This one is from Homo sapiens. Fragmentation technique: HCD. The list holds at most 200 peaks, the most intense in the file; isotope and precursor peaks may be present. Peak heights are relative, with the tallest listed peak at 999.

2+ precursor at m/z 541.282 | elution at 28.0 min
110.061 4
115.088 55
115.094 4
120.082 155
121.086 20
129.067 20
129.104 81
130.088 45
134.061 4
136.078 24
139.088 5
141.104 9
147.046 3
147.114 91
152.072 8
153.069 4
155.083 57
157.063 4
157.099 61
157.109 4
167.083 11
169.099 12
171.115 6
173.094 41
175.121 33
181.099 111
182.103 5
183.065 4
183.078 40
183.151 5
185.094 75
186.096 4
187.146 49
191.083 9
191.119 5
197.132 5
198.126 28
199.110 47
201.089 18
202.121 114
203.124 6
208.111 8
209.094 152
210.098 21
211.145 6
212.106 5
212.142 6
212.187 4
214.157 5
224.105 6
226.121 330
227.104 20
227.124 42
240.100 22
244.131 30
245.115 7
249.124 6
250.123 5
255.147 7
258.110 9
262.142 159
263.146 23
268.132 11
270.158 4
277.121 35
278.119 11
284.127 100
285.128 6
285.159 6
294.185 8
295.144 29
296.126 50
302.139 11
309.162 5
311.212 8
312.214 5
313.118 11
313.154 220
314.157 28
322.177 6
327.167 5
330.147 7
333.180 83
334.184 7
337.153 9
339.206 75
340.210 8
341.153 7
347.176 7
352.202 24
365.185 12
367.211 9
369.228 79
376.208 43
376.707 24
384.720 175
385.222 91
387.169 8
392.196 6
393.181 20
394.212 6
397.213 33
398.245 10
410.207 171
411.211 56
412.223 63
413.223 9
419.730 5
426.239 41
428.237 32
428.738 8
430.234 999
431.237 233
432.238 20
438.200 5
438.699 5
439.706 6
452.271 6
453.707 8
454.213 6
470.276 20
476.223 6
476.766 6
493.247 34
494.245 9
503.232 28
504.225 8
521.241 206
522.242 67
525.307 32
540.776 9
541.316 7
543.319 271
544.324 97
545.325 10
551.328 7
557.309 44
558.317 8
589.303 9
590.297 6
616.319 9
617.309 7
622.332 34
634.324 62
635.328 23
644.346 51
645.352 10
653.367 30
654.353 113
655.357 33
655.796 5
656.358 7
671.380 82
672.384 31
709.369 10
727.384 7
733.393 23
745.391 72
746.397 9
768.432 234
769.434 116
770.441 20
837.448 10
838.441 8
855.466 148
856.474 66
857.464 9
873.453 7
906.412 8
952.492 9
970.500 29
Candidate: EPSPQLPADK - 99%
Elemental formula: C47H76N12O17
Calculated mass: 1080.5451 Da
Explained intensity: 76%
Order taken from the database: none
What each peak is: 430.234 -> y4; 226.121 -> PQ internal; 543.319 -> y5; 768.432 -> y7; 431.237 -> y4 M+1; 313.154 -> SPQ internal; 521.241 -> b5-18; 384.720 -> y7^2; 410.207 -> PSPQ internal; 262.142 -> y2; 209.094 -> b2-18; 855.466 -> y8; 769.434 -> y7 M+1; 654.353 -> y6-17; 284.127 -> PAD internal; 544.324 -> y5 M+1; 385.222 -> y7^2 M+1; 147.114 -> y1; 333.180 -> y3; 671.380 -> y6; 129.104 -> y1-18; 185.094 -> PS internal; 339.206 -> PQL internal; 522.242 -> b5-18 M+1; 856.474 -> y8 M+1; 412.223 -> y4-18; 634.324 -> b6-18; 157.099 -> PS-28 internal; 411.211 -> PSPQ internal M+1; 296.126 -> b3-18; 199.110 -> a2; 130.088 -> y1-17; 376.208 -> y7-17^2; 227.124 -> PQ internal M+1; 426.239 -> SPQL internal; 397.213 -> LPAD internal; 655.357 -> y6-17 M+1; 525.307 -> y5-18; 428.237 -> y8^2; 672.384 -> y6 M+1; 244.131 -> y2-18; 653.367 -> y6-18; 295.144 -> SPQ-18 internal; 198.126 -> PQ-28 internal; 314.157 -> SPQ internal M+1; 376.707 -> y7-17^2 M+1; 263.146 -> y2 M+1; 635.328 -> b6-18 M+1; 210.098 -> b2-18 M+1; 227.104 -> b2; 393.181 -> b4-18; 770.441 -> y7 M+2; 432.238 -> y4 M+2; 169.099 -> PA internal; 167.083 -> PS-18 internal; 545.325 -> y5 M+2; 837.448 -> y8-18; 141.104 -> PA-28 internal; 413.223 -> y4-18 M+1; 340.210 -> PQL internal M+1; 428.738 -> y8^2 M+1; 334.184 -> y3 M+1; 245.115 -> y2-17; 656.358 -> y6-17 M+2; 476.766 -> y9^2; 285.128 -> PAD internal M+1; 211.145 -> LP internal; 183.151 -> LP-28 internal; 186.096 -> PS internal M+1